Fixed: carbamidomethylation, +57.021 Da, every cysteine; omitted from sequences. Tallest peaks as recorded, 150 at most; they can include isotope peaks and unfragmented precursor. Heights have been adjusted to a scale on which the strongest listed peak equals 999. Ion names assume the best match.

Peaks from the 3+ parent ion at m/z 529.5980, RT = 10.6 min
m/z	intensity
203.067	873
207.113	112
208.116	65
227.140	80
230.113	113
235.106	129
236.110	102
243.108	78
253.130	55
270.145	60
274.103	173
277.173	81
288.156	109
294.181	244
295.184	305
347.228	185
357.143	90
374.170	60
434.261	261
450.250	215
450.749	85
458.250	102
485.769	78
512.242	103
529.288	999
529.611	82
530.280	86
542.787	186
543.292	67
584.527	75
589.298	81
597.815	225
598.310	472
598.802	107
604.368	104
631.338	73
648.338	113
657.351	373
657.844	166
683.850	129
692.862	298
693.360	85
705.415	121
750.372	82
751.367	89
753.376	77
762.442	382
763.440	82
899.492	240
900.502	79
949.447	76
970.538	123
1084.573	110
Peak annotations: 203.067 -> b2; 230.113 -> int(TQ); 243.108 -> int(QN); 270.145 -> int(SK[+72.0211]-H2O); 274.103 -> b3; 288.156 -> int(SK[+72.0211]); 347.228 -> y2; 357.143 -> b4-H2O; 434.261 -> y3; 450.250 -> y8(2+); 450.749 -> y8(2+) iso1; 485.769 -> y9(2+); 542.787 -> y10(2+); 543.292 -> y10(2+) iso1; 597.815 -> y11-H2O(2+); 598.310 -> y11-NH3(2+); 604.368 -> y5; 648.338 -> y12-H2O(2+); 657.351 -> y12(2+); 683.850 -> y13-H2O(2+); 692.862 -> y13(2+); 693.360 -> y13(2+) iso1; 705.415 -> y6; 750.372 -> y14(2+); 762.442 -> y7; 763.440 -> y7 iso1; 899.492 -> y8; 900.502 -> y8 iso1; 970.538 -> y9; 1084.573 -> y10
Top candidate: SDATQNAHGTGISK[+72.0211]K
Posterior probability: 0.90
Share of listed intensity explained: 63%; Bond coverage: 11 of 14; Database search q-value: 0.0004; Organism: Homo sapiens; Measured neutral mass: 1585.772 Da; Stretches of unproven order: T4-Q5, G11-I12, K14-K15

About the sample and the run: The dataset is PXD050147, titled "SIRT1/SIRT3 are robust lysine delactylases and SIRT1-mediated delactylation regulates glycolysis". Derived from Homo sapiens. Conditions of this sample: strain: HepG2; material: cells; health: hepatoblastoma; genotype: SIRT1 knockout; extract: lysine lactylation peptide enrichment (pan anti-Kla). Protease: trypsin. The measurements used Q Exactive HF as the mass spectrometer and HCD for fragmentation.